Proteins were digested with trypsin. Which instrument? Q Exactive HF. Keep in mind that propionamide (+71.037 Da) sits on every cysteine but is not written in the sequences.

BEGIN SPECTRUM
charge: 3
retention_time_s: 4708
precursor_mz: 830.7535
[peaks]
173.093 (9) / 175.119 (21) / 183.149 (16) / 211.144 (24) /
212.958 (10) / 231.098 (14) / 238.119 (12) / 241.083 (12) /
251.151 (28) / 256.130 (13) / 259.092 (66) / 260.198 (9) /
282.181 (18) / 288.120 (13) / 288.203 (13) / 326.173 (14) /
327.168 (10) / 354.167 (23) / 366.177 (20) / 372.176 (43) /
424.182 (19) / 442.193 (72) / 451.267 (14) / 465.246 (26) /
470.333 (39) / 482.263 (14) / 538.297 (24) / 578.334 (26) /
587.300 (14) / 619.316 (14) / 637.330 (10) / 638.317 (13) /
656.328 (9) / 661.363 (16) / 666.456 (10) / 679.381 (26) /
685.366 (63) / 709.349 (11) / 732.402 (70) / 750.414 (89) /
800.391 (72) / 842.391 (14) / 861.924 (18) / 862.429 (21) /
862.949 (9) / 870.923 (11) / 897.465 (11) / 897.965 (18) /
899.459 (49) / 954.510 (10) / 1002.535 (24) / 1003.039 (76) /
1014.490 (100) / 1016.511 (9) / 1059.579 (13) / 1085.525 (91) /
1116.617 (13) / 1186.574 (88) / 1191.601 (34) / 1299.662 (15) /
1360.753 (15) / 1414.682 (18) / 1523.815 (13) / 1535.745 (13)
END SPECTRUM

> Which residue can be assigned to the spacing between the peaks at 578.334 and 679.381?
The two peaks differ by 101.047; this matches threonine (T), residue mass 101.048.

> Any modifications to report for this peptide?
None to report.

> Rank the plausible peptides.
{"LHDVLTAPGTADLTADVDFSYLR": 0.99}

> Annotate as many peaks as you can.
internal-TA = 173.093 | y1 = 175.119 | internal-PGT-H2O = 238.119 | b2 = 251.151 | internal-PGT = 256.130 | internal-TAD = 288.120 | y2 = 288.203 | internal-TAPG = 327.168 | b3 = 366.177 | internal-PGTAD = 442.193 | y3 = 451.267 | b4 = 465.246 | y4 = 538.297 | b5 = 578.334 | b12-H2O++ = 587.300 | b6-H2O = 661.363 | b6 = 679.381 | y5 = 685.366 | b7-H2O = 732.402 | b7 = 750.414 | y6 = 800.391 | y16-H2O++ = 861.924 | y16-H2O++ iso1 = 862.429 | y16++ = 870.923 | y7 = 899.459 | y8 = 1014.490 | y9 = 1085.525 | y10 = 1186.574 | b12 = 1191.601 | y11 = 1299.662 | y12 = 1414.682

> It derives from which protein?
Protein arginine methyltransferase NDUFAF7, mitochondrial (NDUFAF7, Q2KHV5), residues 319 to 341.

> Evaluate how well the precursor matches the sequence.
Error -2.1 ppm vs. calculated m/z 830.7552.

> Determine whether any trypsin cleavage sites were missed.
Missed sites: 0.

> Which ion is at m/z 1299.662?
m/z 1299.662: y11, the last 11 residues (LTADVDFSYLR), charge 1+.